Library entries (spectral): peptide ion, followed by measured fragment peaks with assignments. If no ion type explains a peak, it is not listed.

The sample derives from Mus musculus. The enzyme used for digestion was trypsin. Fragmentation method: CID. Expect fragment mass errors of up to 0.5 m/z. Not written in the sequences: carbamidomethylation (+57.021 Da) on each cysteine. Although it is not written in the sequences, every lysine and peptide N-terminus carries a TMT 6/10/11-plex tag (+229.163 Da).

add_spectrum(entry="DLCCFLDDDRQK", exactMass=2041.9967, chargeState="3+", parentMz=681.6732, peaks=[(330.8,563,"y3^2"),(376.2,211,"y1"),(388.1,999,"y4^2"),(445.8,885,"y5^2"),(504.2,150,"y2"),(660.3,370,"y3"),(675.9,605,"prec-18^3"),(834.8,118,"b11^2"),(850.3,202,"y11^2"),(1153.3,123,"b7")])
ID confidence: very high

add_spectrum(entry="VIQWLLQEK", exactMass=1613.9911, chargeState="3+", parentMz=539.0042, peaks=[(317.2,125,"y3^2"),(365.2,83,"y4-17^2 or y4-18^2"),(373.7,205,"y4^2"),(376.2,446,"y1"),(377.3,37,"y1 M+1"),(378.8,71,"b4^2"),(426.1,536,"b5-18^2"),(430.4,38,"y5^2"),(435.3,588,"b5^2"),(491.8,999,"b6^2"),(505.2,384,"y2"),(506.3,43,"y2 M+1"),(533.0,62,"prec-18^3"),(555.8,85,"b7^2"),(616.1,47,"y3-17"),(620.3,604,"b8^2"),(633.2,351,"y3"),(634.2,43,"y3 M+1"),(746.2,99,"y4"),(756.2,88,"b4"),(842.3,42,"y5-17"),(869.2,254,"b5"),(870.3,68,"b5 M+1"),(982.4,119,"b6"),(983.4,40,"b6 M+1")])
ID confidence: very high

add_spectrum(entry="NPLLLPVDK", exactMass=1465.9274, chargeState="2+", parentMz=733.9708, peaks=[(344.3,242,"y4^2"),(376.2,518,"y1"),(554.3,146,"b3"),(667.2,503,"b4"),(687.3,999,"y4"),(725.0,663,"prec-18^2"),(780.4,783,"b5"),(800.3,278,"y5"),(913.4,151,"y6"),(1091.5,415,"b8"),(1123.6,484,"y8")])
ID confidence: very high

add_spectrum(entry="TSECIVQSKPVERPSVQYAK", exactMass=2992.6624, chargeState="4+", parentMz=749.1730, peaks=[(447.2,268,"y2"),(547.2,381,"b3"),(589.2,788,"y8^2"),(610.0,292,"y3"),(649.5,547,"y13^3"),(658.3,999,"b13^3"),(692.3,828,"y14^3"),(707.0,369,"b4"),(721.2,241,"y4-17"),(737.3,878,"b9-18^2"),(744.6,582,"prec-18^4"),(752.0,530,"y11^2"),(816.2,572,"y17^3"),(820.2,338,"b5"),(888.3,776,"y19^3"),(909.1,389,"b12^2"),(919.2,319,"b6"),(930.5,293,"y12^2"),(973.9,297,"y13^2"),(1021.4,481,"y7")])
ID confidence: very high